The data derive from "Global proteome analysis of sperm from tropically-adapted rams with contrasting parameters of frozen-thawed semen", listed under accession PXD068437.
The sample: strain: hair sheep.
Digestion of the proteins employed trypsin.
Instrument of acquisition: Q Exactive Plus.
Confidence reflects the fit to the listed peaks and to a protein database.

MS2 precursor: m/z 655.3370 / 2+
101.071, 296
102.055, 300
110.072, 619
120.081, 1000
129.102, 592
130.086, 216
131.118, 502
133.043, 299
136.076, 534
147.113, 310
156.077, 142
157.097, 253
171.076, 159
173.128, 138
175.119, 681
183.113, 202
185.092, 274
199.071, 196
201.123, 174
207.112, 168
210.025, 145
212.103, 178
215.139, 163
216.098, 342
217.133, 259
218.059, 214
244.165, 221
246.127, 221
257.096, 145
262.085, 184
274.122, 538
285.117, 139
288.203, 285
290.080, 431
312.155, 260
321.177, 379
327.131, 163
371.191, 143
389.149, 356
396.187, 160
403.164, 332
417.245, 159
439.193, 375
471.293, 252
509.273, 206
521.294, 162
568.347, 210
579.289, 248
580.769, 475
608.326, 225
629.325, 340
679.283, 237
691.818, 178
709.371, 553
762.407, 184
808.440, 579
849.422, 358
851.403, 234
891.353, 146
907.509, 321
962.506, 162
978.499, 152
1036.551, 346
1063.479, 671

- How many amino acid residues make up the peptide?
  The peptide has 12 residues.

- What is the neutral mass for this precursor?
  1308.659 Da. Working: subtract the proton mass 1.00728 from the m/z, then multiply by 2.

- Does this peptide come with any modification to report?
  Yep: carbamidomethylation on C2.

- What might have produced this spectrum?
  1) IC[+57.0215]EVVTSTVSSK 99%

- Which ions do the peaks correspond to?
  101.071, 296 ?
102.055, 300 E immonium
110.072, 619 ?
120.081, 1000 ?
129.102, 592 y1-H2O
130.086, 216 y1-NH3
131.118, 502 ?
133.043, 299 C(cam) immonium
136.076, 534 ?
147.113, 310 y1
156.077, 142 ?
157.097, 253 ?
171.076, 159 ?
173.128, 138 ?
175.119, 681 ?
183.113, 202 ?
185.092, 274 ?
199.071, 196 ?
201.123, 174 ?
207.112, 168 ?
210.025, 145 ?
212.103, 178 ?
215.139, 163 ?
216.098, 342 ?
217.133, 259 ?
218.059, 214 ?
244.165, 221 ?
246.127, 221 a2
257.096, 145 ?
262.085, 184 ?
274.122, 538 b2
285.117, 139 ?
288.203, 285 ?
290.080, 431 ?
312.155, 260 ?
321.177, 379 y3
327.131, 163 ?
371.191, 143 ?
389.149, 356 int. C[+57.0215]EV
396.187, 160 ?
403.164, 332 b3
417.245, 159 ?
439.193, 375 ?
471.293, 252 ?
509.273, 206 ?
521.294, 162 y5
568.347, 210 ?
579.289, 248 ?
580.769, 475 ?
608.326, 225 y6
629.325, 340 ?
679.283, 237 ?
691.818, 178 ?
709.371, 553 y7
762.407, 184 ?
808.440, 579 y8
849.422, 358 ?
851.403, 234 ?
891.353, 146 ?
907.509, 321 y9
962.506, 162 ?
978.499, 152 ?
1036.551, 346 y10
1063.479, 671 ?